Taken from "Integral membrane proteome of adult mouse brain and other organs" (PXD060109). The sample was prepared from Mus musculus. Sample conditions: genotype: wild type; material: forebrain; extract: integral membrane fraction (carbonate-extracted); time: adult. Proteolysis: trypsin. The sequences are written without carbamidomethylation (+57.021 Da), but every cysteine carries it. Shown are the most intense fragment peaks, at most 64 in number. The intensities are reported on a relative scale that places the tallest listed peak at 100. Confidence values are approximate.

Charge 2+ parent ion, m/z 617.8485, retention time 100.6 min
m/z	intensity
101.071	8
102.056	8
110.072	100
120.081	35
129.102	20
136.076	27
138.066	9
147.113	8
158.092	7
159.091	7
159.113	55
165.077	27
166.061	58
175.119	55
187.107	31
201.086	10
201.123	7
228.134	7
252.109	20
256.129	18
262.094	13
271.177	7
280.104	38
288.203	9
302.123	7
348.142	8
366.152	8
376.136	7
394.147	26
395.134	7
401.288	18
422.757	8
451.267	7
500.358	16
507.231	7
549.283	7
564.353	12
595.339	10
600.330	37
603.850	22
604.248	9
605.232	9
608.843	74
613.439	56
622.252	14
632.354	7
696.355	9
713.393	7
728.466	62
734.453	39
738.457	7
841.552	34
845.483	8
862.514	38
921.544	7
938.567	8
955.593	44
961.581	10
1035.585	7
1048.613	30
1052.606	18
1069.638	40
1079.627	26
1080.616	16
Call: [+27.9949]-HNNLDLVIIR 0.90
Chemical formula: C54H91N17O16
Calculated monoisotopic mass: 1233.6830 Da
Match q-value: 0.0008
Protein: Isocitrate dehydrogenase [NAD] subunit, mitochondrial (Idh3b, Q91VA7)
Organism: Mus musculus
Neutral mass: 1233.682 Da
Order taken from the database: none
Fragment matches:
101.071	8	unassigned
102.056	8	unassigned
110.072	100	imm H
120.081	35	unassigned
129.102	20	unassigned
136.076	27	unassigned
138.066	9	a1
147.113	8	unassigned
158.092	7	y1-NH3
159.091	7	unassigned
159.113	55	unassigned
165.077	27	unassigned
166.061	58	b1
175.119	55	y1
187.107	31	unassigned
201.086	10	unassigned
201.123	7	unassigned
228.134	7	int. NL
252.109	20	a2
256.129	18	unassigned
262.094	13	b2-H2O
271.177	7	y2-NH3
280.104	38	b2
288.203	9	y2
302.123	7	unassigned
348.142	8	unassigned
366.152	8	a3
376.136	7	b3-H2O
394.147	26	b3
395.134	7	unassigned
401.288	18	y3
422.757	8	unassigned
451.267	7	unassigned
500.358	16	y4
507.231	7	b4
549.283	7	unassigned
564.353	12	unassigned
595.339	10	unassigned
600.330	37	unassigned
603.850	22	unassigned
604.248	9	b5-H2O
605.232	9	b5-NH3
608.843	74	parent-H2O++
613.439	56	y5
622.252	14	b5
632.354	7	unassigned
696.355	9	unassigned
713.393	7	unassigned
728.466	62	y6
734.453	39	unassigned
738.457	7	unassigned
841.552	34	y7
845.483	8	unassigned
862.514	38	unassigned
921.544	7	unassigned
938.567	8	y8-NH3
955.593	44	y8
961.581	10	unassigned
1035.585	7	unassigned
1048.613	30	unassigned
1052.606	18	y9-NH3
1069.638	40	y9
1079.627	26	unassigned
1080.616	16	unassigned